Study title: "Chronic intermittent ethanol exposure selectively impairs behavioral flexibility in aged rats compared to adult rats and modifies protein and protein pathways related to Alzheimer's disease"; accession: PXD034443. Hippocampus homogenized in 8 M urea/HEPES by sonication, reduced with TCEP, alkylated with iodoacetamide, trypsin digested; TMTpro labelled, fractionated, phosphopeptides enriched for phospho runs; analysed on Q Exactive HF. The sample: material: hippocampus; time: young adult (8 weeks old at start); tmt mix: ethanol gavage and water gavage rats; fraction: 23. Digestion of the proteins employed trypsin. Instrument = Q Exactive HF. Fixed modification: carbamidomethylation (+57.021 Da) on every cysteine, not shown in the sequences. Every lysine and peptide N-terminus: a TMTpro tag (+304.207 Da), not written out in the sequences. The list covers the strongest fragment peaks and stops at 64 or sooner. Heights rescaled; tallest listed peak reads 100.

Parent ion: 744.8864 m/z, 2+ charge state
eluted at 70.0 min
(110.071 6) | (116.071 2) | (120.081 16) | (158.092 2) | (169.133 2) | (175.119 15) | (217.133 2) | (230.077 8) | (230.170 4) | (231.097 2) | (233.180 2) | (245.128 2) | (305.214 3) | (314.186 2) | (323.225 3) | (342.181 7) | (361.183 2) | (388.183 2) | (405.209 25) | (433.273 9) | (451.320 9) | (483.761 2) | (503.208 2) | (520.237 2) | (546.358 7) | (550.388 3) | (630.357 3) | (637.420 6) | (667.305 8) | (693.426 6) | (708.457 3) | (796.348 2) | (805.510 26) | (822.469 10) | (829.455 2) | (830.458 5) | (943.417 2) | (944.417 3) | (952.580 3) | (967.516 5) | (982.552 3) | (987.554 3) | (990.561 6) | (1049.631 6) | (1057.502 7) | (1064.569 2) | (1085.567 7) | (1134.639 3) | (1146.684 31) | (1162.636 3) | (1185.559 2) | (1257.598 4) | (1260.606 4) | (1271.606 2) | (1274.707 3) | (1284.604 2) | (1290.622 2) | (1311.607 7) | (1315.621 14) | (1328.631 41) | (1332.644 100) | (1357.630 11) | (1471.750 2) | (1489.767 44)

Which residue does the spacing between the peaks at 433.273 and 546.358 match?
The residue matching the gap of 113.085 is leucine or isoleucine (L/I), residue mass 113.084.

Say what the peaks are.
mz,ion
175.119,y1+
405.209,y3+
520.237,y4+
667.305,y5+
796.348,y6+
943.417,y7+
433.273,b1+
546.358,b2+
693.426,b3+
822.469,b4+
158.092,y1-NH3+
388.183,y3-NH3+
503.208,y4-NH3+
120.081,imm. F
305.214,cleaved tag

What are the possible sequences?
1. QLFEFDTER 0.99

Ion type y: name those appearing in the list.
y1, y3, y4, y5, y6 and y7.